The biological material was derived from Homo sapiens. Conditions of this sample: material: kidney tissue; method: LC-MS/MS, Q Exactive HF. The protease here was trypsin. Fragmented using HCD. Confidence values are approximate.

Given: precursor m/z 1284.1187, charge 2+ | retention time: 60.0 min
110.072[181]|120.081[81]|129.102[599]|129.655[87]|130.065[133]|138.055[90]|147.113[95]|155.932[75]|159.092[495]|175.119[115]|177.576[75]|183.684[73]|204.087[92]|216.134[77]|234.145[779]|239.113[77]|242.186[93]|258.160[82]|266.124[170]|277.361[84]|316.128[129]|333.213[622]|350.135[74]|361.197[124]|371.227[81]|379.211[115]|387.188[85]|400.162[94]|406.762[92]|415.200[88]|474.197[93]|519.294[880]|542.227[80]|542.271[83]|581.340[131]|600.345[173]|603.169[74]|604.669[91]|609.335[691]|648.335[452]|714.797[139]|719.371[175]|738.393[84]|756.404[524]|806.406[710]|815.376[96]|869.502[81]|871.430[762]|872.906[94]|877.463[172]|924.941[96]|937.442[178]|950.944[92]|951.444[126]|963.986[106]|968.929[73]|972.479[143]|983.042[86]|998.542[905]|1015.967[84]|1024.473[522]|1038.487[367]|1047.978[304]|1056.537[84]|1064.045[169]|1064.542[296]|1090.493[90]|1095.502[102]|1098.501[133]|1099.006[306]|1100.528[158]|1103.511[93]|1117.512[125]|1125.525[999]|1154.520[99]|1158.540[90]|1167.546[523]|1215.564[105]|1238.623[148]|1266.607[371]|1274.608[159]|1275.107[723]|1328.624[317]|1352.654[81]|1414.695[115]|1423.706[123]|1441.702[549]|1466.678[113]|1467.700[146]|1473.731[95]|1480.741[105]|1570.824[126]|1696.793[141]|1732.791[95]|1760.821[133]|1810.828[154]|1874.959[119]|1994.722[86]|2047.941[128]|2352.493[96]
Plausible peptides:
  IKETHFDTQNNISTMSAEWVSK selected as M+1 - 0.90
Elemental formula: C111H172N30O38S; Intensity explained: 66%; Bonds covered: 20 of 21; Species: Homo sapiens; Neutral mass: 2566.223 Da (M+1 peak); Order not fixed by the main ion series: I1-K2
Peak identities: 1125.53 y10, 519.29 y4, 234.15 y2, 871.43 b7, 1275.11 parent-NH3++, 806.41 y7, 609.34 b5, 333.21 y3, 129.10 y1-H2O, 1441.70 b12, 756.40 b6, 1024.47 b18++, 159.09 immonium W, 648.34 y5, 1038.49 y9, 1328.62 b11, 1099.01 y19++ 13C, 1047.98 y18++, 110.07 immonium H, 937.44 y8, 719.37 y6, 1274.61 parent-H2O++, 1100.53 b9, 1810.83 y16, 972.48 b8, 1760.82 b15, 1098.50 y19++, 581.34 a5, 316.13 EW internal, 2047.94 b18, 951.44 b17-NH3++, 1117.51 b19++, 1423.71 b12-H2O, 1154.52 y20-NH3++, 147.11 y1, 400.16 HFD internal, 242.19 b2, 474.20 SAEW internal, 950.94 b17-H2O++, 1158.54 b20-NH3++, 415.20 EWV internal, 1015.97 b18-NH3++, 738.39 b6-H2O, 371.23 b3, 1352.65 y12, 120.08 immonium F, 239.11 TH internal, 216.13 y2-H2O